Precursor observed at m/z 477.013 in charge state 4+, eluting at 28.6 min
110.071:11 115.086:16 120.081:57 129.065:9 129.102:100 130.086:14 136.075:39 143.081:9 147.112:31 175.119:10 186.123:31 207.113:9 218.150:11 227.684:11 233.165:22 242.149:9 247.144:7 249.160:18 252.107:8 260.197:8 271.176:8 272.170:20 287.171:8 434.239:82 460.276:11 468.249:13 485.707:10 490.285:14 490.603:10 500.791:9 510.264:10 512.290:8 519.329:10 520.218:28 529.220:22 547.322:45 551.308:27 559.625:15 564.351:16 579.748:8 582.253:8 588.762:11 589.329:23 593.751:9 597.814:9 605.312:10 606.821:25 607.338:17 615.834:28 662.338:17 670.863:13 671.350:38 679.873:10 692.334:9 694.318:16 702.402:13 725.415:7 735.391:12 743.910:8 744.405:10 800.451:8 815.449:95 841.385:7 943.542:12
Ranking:
#1 KAAYLQETGKPLDETLK (confidence 0.99)
Mods: none; Molecular formula: C85H141N21O28; Explained intensity: 56%; Bonds covered: 12 of 16; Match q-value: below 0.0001; From protein: Annexin A1 (ANXA1, P04083); Protein positions: 81-97; Observed mass: 1904.023 Da
Peak labels:
110.071 11 ?
115.086 16 int(AA-CO)
120.081 57 ?
129.065 9 ?
129.102 100 y1-H2O+
130.086 14 y1-NH3+
136.075 39 immonium Y
143.081 9 int(AA)
147.112 31 y1+
175.119 10 ?
186.123 31 int(GK)
207.113 9 ?
218.150 11 ?
227.684 11 ?
233.165 22 ?
242.149 9 int(LQ)
247.144 7 ?
249.160 18 ?
252.107 8 ?
260.197 8 y2+
271.176 8 b3+
272.170 20 ?
287.171 8 int(TGK)
434.239 82 b4+
460.276 11 ?
468.249 13 ?
485.707 10 ?
490.285 14 y4+
490.603 10 ?
500.791 9 y9++
510.264 10 ?
512.290 8 ?
519.329 10 a5+
520.218 28 ?
529.220 22 ?
547.322 45 b5+
551.308 27 y10++
559.625 15 ?
564.351 16 ?
579.748 8 ?
582.253 8 ?
588.762 11 ?
589.329 23 ?
593.751 9 ?
597.814 9 ?
605.312 10 y5+
606.821 25 y11-H2O++
607.338 17 ?
615.834 28 y11++
662.338 17 ?
670.863 13 y12-H2O++
671.350 38 y12-NH3++
679.873 10 ?
692.334 9 ?
694.318 16 ?
702.402 13 ?
725.415 7 ?
735.391 12 ?
743.910 8 ?
744.405 10 ?
800.451 8 ?
815.449 95 y7+
841.385 7 ?
943.542 12 y8+

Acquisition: Origin (species): Homo sapiens. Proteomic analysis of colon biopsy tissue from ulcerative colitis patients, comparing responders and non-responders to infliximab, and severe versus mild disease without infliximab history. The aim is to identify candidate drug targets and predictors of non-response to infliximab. Conditions of this sample: material: colon biopsy tissue; clinical group: severe ulcerative colitis; treatment: none (no infliximab history). Cleavage enzyme: trypsin. Fragmentation: HCD; instrument: Orbitrap Exploris 480.